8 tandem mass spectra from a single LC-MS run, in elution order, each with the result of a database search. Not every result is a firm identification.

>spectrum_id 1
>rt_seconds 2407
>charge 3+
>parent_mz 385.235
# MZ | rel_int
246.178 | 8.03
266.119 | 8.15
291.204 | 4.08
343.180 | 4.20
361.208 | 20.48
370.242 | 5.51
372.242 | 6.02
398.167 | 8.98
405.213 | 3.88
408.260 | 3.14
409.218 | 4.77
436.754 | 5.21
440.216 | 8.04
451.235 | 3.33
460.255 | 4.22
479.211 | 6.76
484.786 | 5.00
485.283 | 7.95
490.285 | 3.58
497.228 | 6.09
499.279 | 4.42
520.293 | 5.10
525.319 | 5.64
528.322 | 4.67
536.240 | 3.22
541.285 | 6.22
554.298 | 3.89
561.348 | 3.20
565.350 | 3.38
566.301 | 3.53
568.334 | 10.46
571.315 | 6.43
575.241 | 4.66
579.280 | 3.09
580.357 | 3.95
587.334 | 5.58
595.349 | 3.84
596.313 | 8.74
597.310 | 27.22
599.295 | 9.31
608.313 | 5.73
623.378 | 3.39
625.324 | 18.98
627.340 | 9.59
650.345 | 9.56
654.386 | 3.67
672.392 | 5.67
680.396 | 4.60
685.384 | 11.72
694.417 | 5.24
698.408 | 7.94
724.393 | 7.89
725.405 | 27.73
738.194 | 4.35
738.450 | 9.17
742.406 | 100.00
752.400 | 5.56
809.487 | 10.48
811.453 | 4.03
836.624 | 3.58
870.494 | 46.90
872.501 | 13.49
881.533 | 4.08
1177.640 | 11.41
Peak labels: y2 246.178, y3 361.208, y6 685.384, y7 742.406, y8 870.494, b7 694.417, y5-NH3 571.315, y7-H2O 724.393, int ALKG 370.242
ID: VALKGPQVDVK (prob. 0.99)
Protein: Protein AHNAK2 (AHNAK2, Q8IVF2); Order not fixed by the main ion series: V1-L3, P6-Q7, V10-K11

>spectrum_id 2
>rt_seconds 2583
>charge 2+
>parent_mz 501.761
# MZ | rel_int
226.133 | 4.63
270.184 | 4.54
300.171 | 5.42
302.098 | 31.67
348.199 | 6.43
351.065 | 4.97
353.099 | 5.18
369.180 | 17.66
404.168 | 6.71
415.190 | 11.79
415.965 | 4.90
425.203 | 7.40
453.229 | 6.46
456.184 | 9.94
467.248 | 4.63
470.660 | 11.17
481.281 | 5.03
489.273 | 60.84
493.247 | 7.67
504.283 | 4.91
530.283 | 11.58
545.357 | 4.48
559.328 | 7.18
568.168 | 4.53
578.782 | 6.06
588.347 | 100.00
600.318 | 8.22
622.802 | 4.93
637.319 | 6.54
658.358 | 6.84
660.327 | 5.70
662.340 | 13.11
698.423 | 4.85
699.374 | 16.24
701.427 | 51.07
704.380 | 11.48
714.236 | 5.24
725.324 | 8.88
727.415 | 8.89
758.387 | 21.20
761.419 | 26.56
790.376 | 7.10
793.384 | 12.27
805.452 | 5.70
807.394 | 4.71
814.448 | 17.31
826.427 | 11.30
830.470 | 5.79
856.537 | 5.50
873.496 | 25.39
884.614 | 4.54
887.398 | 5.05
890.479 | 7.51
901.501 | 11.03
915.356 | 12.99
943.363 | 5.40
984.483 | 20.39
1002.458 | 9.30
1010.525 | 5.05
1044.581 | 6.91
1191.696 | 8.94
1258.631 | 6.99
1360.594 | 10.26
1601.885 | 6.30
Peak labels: y5 489.273, y6 588.347, y7 701.427, y8 830.470, b3 302.098, b4 415.190, p-NH3 2+ 493.247
ID: DGEIVGLSGR (prob. 0.90)
Protein: Tripeptidyl-peptidase 2 (TPP2, P29144); Order not fixed by the main ion series: D1-G2, G6-R10

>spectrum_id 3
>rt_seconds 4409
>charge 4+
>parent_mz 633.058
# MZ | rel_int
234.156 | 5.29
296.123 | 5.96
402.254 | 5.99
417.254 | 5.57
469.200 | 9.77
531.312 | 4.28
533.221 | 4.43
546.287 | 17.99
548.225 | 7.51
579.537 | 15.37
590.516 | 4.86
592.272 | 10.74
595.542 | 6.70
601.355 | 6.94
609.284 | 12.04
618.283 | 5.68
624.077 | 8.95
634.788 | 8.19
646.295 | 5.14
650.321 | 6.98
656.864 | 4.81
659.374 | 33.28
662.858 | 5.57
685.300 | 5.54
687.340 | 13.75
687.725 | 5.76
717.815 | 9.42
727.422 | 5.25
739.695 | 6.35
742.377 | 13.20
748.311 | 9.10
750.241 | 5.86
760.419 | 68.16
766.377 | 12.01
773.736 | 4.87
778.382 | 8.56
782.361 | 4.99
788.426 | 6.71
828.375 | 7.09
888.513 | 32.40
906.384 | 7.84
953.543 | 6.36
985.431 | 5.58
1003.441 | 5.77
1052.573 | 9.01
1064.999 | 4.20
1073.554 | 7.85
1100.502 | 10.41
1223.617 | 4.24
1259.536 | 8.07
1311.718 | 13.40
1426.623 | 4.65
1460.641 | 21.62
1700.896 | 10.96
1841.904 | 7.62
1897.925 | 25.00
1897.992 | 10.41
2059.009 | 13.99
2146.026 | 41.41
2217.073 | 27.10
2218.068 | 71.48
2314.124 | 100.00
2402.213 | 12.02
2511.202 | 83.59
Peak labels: y4 546.287, y5 659.374, y6 760.419, y7 888.513, y16 2059.009, y17 2146.026, y18 2217.073, y18 3+ 739.695, y19 2314.124, y17-NH3 2+ 1064.999, b3-NH3 296.123, b13-H2O 1460.641
ID: QSPASPERDYSPYYKTIEELR (prob. 0.90)
Protein: Keratin, type I cytoskeletal 13 (KRT13, P13646); Order not fixed by the main ion series: Q1-S2, P6-Y14, E18-R21

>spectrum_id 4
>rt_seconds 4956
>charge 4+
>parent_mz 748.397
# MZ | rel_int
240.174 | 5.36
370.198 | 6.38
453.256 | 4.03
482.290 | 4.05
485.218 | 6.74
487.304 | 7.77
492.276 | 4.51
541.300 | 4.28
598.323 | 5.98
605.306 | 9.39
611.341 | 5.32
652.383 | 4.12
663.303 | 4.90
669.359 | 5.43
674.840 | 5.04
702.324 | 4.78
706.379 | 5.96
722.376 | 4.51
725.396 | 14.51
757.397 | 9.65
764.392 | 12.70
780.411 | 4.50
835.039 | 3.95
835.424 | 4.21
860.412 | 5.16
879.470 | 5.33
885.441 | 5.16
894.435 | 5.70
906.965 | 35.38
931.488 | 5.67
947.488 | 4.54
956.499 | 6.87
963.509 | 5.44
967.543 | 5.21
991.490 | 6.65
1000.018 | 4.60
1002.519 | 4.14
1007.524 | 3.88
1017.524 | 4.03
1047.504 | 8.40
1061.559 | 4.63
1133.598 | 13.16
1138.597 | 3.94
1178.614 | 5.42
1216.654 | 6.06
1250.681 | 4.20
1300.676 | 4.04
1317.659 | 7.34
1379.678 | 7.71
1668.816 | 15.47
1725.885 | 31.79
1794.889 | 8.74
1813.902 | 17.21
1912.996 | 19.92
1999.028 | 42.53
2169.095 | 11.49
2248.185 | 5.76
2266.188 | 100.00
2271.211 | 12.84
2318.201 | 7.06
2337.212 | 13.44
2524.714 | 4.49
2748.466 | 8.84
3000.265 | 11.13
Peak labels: y4 492.276, y14 2+ 722.376, y17 1725.885, y18 2+ 906.965, y19 2+ 956.499, y20 1999.028, y20 2+ 1000.018, y22 2169.095, y23 2266.188, y23 2+ 1133.598, y24 2337.212, y28 2748.466, b8 725.396, b10 879.470, b28 2+ 1300.676, y18-H2O 1794.889, y19-H2O 2+ 947.488, y20-NH3 2+ 991.490, y23-H2O 2248.185, b12-H2O 1061.559, int PGLSVS 541.300
ID: GGQIGLQAPGLSVSGPQGHLESGSGKVTFPK (prob. 0.90)
Protein: Neuroblast differentiation-associated protein AHNAK (AHNAK, Q09666); Order not fixed by the main ion series: G1-Q3, I4-Q7, G15-Q17, G18-V27, F29-K31

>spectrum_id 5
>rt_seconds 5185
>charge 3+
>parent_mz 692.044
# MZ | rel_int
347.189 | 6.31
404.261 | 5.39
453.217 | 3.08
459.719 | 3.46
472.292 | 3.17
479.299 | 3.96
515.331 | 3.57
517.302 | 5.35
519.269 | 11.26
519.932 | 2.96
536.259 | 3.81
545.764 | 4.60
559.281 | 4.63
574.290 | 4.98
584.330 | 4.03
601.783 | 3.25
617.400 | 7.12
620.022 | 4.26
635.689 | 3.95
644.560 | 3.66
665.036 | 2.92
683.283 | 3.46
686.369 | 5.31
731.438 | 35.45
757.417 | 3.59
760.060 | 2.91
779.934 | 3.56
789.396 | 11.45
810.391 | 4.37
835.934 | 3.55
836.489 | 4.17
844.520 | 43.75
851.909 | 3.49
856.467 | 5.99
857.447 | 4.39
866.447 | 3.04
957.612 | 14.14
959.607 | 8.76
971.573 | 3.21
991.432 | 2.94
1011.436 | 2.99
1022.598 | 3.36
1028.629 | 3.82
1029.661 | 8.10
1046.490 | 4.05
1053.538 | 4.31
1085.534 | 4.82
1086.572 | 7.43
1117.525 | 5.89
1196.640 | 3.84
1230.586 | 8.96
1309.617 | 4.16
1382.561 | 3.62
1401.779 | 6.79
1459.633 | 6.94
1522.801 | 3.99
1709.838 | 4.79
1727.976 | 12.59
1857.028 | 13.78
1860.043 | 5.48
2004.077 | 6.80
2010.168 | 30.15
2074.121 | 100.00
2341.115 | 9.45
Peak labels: y3 404.261, y6 731.438, y7 844.520, y8 957.612, y8 2+ 479.299, y9 1028.629, y16 1727.976, b8 789.396, b9 2+ 459.719, b10 1046.490, b11 1117.525, b16 2+ 835.934, p-NH3 3+ 686.369, p 2074.121
ID: AM[Oxidation]KGIGTNEQAIIDVLTKR (prob. 0.90)
Order not fixed by the main ion series: A1-K3, G4-N8, D14-L16, T17-R19

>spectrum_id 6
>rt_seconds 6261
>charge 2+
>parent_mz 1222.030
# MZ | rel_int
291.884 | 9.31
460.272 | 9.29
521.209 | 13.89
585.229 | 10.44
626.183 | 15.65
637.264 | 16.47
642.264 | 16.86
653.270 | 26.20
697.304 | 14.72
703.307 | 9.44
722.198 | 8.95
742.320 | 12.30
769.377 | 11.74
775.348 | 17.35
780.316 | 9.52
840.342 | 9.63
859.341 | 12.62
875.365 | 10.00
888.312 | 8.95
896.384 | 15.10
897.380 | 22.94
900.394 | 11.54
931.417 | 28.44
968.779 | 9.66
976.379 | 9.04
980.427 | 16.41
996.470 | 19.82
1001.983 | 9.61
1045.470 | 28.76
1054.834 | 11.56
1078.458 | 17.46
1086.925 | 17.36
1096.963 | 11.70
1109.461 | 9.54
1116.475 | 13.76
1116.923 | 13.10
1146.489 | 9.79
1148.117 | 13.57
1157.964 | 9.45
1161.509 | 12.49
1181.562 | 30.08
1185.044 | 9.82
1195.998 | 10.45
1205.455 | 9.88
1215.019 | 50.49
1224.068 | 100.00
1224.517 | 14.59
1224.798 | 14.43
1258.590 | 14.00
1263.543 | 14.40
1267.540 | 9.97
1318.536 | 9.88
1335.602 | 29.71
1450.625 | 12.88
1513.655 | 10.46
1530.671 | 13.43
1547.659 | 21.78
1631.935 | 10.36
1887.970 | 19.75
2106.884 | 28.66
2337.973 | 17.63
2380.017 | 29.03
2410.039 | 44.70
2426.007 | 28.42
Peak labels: y8 896.384, b7 931.417, b8 1078.458, b10 1263.543, b13 1547.659, b13-NH3 1530.671
ID: VYINYYDM[Oxidation]NAANVGWNNSTFA (prob. 0.60)

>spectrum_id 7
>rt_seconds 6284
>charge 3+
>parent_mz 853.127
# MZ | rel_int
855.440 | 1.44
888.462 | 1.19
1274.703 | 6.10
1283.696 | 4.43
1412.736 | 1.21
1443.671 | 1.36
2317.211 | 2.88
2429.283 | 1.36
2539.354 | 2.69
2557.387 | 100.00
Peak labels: y12 1283.696, y13 1412.736, y22 2429.283, b11 1274.703, p 2557.387
ID: KISELDAFLKEPALNEANLSNLK (prob. 0.60)

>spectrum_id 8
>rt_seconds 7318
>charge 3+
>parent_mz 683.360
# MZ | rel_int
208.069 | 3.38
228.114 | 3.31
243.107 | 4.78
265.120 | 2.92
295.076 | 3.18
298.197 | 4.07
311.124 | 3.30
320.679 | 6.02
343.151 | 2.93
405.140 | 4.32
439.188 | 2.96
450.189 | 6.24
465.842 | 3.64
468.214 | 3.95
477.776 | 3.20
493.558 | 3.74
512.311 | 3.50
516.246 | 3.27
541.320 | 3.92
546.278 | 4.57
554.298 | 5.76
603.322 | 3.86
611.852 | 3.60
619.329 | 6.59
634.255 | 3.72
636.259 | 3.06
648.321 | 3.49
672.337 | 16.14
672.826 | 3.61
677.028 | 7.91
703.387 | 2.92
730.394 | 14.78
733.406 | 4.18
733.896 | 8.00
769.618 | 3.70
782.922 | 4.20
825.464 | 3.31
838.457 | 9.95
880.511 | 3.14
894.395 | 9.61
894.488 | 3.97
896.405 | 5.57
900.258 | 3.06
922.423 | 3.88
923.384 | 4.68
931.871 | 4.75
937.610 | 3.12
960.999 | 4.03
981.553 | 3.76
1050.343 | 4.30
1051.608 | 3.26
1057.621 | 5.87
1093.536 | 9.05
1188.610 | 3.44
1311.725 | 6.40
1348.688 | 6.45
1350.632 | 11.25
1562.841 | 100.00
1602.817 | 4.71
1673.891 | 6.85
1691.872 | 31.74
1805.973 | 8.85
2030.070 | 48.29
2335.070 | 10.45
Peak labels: y4 546.278, y6 730.394, y9 1057.621, b6 634.255, b8 894.395, y7-H2O 825.464, b8-NH3 2+ 439.188
ID: KM[Oxidation]DADGFLPITLIASFHR (prob. 0.70); else QNLEPLFEQYINNLRR as its M+1 isotope (prob. 0.15)
Different peptides fit this precursor.

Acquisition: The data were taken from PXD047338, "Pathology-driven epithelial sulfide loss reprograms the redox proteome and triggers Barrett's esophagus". Material from Homo sapiens was analysed. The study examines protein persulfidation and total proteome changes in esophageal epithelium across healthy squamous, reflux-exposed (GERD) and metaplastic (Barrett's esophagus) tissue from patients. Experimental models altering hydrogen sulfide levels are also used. Sample details: material: esophageal biopsy. Protein cleavage by trypsin. Instrument | timsTOF Pro 2.